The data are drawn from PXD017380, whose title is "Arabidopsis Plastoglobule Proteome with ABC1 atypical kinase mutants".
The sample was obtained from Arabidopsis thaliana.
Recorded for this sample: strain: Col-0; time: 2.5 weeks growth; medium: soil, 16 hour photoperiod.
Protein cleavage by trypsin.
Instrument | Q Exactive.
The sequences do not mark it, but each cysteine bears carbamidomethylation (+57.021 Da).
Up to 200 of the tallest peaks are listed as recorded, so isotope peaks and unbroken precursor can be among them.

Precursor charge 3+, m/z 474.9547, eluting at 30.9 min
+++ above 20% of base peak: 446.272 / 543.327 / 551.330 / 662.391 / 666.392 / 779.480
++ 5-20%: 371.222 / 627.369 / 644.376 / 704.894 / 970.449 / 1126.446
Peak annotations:
543.33,y(5)
666.39,b(6)
662.39,y(12)²⁺
779.48,b(7)
446.27,y(4)
644.38,y(6)
Call: VALRPELTPSLAR
Confidence in the match: probable, 90%
Mods: none
Calculated mass: 1421.8354 Da
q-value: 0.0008
Stretches of unproven order: A2-E6, S10-R13